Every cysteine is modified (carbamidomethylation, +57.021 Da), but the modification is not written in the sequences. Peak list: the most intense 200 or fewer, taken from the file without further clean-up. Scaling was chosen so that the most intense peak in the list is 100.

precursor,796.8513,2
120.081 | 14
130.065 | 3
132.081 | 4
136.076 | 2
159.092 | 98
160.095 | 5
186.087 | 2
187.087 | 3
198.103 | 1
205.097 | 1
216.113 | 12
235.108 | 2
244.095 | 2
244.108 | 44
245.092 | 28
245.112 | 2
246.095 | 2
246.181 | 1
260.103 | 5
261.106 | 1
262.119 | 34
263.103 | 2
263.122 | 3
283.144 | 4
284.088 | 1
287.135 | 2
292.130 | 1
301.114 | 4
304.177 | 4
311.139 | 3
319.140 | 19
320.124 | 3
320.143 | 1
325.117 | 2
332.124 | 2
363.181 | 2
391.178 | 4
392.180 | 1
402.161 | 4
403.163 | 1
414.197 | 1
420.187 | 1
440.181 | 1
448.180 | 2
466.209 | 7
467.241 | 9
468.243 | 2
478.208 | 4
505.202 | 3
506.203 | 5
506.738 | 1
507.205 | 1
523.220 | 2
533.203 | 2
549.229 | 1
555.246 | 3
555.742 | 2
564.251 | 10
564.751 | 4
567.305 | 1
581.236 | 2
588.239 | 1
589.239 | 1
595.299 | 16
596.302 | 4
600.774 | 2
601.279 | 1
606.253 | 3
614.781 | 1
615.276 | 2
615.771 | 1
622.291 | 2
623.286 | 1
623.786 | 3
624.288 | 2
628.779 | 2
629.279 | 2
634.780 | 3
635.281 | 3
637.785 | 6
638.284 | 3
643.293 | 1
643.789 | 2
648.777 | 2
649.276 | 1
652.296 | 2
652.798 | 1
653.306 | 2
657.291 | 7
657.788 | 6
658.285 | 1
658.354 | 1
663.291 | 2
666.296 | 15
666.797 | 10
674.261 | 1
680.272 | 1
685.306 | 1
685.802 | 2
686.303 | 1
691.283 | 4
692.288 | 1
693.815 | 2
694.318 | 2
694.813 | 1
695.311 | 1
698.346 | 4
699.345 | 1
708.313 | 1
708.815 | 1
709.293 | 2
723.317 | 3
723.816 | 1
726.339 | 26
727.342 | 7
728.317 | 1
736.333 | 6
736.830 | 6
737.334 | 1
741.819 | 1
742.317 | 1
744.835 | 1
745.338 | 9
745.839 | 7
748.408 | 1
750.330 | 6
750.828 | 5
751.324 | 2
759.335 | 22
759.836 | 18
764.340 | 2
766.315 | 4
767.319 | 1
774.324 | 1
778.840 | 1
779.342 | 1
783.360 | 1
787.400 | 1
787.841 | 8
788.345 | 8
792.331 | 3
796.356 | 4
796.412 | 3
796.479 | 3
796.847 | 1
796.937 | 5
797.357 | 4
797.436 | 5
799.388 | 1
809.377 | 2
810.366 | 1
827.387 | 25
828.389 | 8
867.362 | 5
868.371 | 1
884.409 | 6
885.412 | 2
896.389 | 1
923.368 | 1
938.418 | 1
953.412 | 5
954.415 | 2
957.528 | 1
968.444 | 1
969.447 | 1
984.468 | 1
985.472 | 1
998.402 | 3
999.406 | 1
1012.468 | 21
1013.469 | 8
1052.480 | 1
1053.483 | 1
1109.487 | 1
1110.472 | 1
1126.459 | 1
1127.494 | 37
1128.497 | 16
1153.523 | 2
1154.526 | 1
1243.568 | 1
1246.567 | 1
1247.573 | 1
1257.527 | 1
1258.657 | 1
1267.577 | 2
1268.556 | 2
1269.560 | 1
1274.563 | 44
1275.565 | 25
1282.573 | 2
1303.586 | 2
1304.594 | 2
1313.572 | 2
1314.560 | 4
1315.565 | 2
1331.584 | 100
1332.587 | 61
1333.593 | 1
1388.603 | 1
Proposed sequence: RFYQMTGQDFGWG
Chance of being right: 0.99
PTMs: none; Intensity explained: 79%; Stretches of unproven order: R1-F2
Annotated peaks: {"262.119": "y2", "319.140": "y3", "466.209": "y4", "581.236": "y5", "709.293": "y6", "766.315": "y7", "867.362": "y8", "998.402": "y9", "1126.459": "y10", "304.177": "b2", "467.241": "b3", "595.299": "b4", "726.339": "b5", "827.387": "b6", "414.197": "b6 2+", "884.409": "b7", "1012.468": "b8", "506.738": "b8 2+", "1127.494": "b9", "564.251": "b9 2+", "1274.563": "b10", "637.785": "b10 2+", "1331.584": "b11", "666.296": "b11 2+", "759.335": "b12 2+", "244.108": "y2-H2O", "691.283": "y6-H2O", "809.377": "b6-H2O", "810.366": "b6-NH3", "1109.487": "b9-H2O", "1110.472": "b9-NH3", "555.246": "b9-H2O 2+", "1257.527": "b10-NH3", "628.779": "b10-H2O 2+", "1313.572": "b11-H2O", "1314.560": "b11-NH3", "657.291": "b11-H2O 2+", "750.330": "b12-H2O 2+", "567.305": "a4", "698.346": "a5", "799.388": "a6", "984.468": "a8", "1246.567": "a10", "1303.586": "a11", "787.841": "parent-H2O 2+", "796.847": "parent 2+", "186.087": "int GQ", "205.097": "int FG", "235.108": "int DF-CO", "244.095": "int QD", "263.103": "int DF", "283.144": "int FY-CO", "287.135": "int TGQ", "292.130": "int YQ", "301.114": "int GQD", "311.139": "int FY", "320.124": "int DFG", "391.178": "int FGW", "402.161": "int TGQD", "448.180": "int GQDF", "506.203": "int DFGW", "120.081": "F immonium", "136.076": "Y immonium", "159.092": "W immonium", "160.095": "W immonium M+1", "245.112": "y2-H2O M+1", "263.122": "y2 M+1", "320.143": "y3 M+1", "392.180": "int FGW M+1", "403.163": "int TGQD M+1", "468.243": "b3 M+1", "507.205": "int DFGW M+1", "564.751": "b9 2+ M+1", "596.302": "b4 M+1", "629.279": "b10-H2O 2+ M+1", "638.284": "b10 2+ M+1", "657.788": "b11-H2O 2+ M+1", "658.285": "b11-H2O 2+ M+2", "666.797": "b11 2+ M+1", "692.288": "y6-H2O M+1", "699.345": "a5 M+1", "727.342": "b5 M+1", "750.828": "b12-H2O 2+ M+1", "751.324": "b12-H2O 2+ M+2", "759.836": "b12 2+ M+1", "767.319": "y7 M+1", "788.345": "parent-H2O 2+ M+1", "828.389": "b6 M+1", "868.371": "y8 M+1", "885.412": "b7 M+1", "985.472": "a8 M+1", "999.406": "y9 M+1", "1013.469": "b8 M+1", "1128.497": "b9 M+1", "1247.573": "a10 M+1", "1275.565": "b10 M+1", "1304.594": "a11 M+1", "1315.565": "b11-NH3 M+1", "1332.587": "b11 M+1", "1333.593": "b11 M+2"}

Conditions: Fragmentation type: HCD. The peptides are synthetic standards.